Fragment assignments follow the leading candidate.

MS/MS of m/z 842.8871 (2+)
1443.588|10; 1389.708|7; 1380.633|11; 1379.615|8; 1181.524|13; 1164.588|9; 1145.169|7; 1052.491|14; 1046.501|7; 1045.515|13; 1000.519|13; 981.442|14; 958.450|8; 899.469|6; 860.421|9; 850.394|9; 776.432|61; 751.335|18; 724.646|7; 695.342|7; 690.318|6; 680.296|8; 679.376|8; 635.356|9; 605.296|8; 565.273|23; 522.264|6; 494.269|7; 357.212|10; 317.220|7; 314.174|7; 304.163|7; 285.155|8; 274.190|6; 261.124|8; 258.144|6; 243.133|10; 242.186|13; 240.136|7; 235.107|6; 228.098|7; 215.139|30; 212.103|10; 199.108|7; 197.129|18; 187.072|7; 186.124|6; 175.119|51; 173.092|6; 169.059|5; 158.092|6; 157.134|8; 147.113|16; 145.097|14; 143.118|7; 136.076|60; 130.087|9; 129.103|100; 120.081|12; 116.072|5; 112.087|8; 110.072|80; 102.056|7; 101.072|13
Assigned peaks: [(102.056, "E immonium"), (112.087, "R-NH3 immonium"), (120.081, "F immonium"), (158.092, "y_1-NH3"), (175.119, "y_1"), (242.186, "b_2"), (304.163, "y_2"), (357.212, "b_3"), (565.273, "y_5"), (680.296, "y_6"), (751.335, "y_7"), (850.394, "y_8"), (981.442, "y_9"), (1052.491, "y_10"), (1181.524, "y_11"), (1443.588, "y_13")]
ID: LKDM(ox)EAMVADGGFER 0.99
Theoretical neutral mass: 1683.7596 Da
Matched intensity: 24%
Bonds covered: 11 of 14
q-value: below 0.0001
Protein match: Small ribosomal subunit protein uS2 (rpsB, Q7WJ94)
Species: Bordetella bronchiseptica
Precursor neutral mass: 1683.760 Da
Residues the ladder does not order: L1-K2, G11-F13

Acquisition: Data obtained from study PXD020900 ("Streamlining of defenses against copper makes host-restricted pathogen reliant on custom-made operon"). The sample originates from Bordetella bronchiseptica. Sample details: material: cells; medium: Stainer-Scholte medium. Digest: trypsin. Mass spectrometer: Q Exactive.